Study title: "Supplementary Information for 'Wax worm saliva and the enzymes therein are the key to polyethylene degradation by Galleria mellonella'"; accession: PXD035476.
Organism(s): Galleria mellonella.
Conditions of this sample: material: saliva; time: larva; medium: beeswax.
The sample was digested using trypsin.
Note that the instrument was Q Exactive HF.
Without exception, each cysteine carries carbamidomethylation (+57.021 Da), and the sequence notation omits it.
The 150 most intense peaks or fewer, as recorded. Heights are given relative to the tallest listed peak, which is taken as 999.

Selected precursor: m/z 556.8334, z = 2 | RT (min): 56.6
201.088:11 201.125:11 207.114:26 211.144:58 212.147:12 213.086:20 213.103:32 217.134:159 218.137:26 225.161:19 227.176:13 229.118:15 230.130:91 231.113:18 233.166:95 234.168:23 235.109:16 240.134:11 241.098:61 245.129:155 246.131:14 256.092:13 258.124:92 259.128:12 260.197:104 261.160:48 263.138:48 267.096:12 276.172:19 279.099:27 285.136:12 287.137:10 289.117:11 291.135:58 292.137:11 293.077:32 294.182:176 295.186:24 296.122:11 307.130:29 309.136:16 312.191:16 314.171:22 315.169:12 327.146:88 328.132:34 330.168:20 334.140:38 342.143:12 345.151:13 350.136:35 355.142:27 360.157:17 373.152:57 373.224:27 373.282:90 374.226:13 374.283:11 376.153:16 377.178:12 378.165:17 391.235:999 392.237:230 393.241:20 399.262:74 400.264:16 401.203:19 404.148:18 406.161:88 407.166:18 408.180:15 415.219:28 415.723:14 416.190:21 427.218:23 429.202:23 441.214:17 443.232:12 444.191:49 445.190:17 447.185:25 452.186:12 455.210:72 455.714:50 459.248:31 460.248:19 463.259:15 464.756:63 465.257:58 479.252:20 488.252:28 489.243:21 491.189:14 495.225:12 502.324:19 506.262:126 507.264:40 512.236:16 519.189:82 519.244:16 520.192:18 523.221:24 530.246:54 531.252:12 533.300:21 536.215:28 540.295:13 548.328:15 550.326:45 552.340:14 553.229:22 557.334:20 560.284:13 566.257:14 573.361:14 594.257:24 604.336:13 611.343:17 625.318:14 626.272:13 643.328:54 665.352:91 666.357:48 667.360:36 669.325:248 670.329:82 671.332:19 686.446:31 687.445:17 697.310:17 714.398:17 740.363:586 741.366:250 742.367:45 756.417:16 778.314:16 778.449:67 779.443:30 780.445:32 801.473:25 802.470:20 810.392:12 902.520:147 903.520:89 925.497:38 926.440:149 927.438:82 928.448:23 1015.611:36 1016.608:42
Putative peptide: PLTDLAELLK
Reliability: strong
Elemental formula: C51H89N11O16
Monoisotopic mass: 1111.6489 Da
Mass error: +3.0 ppm
Explained intensity: 13%
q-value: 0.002
Protein: Acetylcholinesterase-like isoform X1 (LOC113521607, A0A6J1X1Q8)
Location: 255-264
Measured neutral mass: 1111.652 Da
Matched peaks: 211.144 -> b_2 | 212.147 -> b_2 isotope | 260.197 -> y_2 | 294.182 -> b_3-H2O | 295.186 -> b_3-H2O isotope | 312.191 -> b_3 | 373.282 -> y_3 | 374.283 -> y_3 isotope | 427.218 -> b_4 | 502.324 -> y_4 | 573.361 -> y_5 | 611.343 -> b_6 | 686.446 -> y_6 | 687.445 -> y_6 isotope | 801.473 -> y_7 | 802.470 -> y_7 isotope | 902.520 -> y_8 | 903.520 -> y_8 isotope | 1015.611 -> y_9 | 1016.608 -> y_9 isotope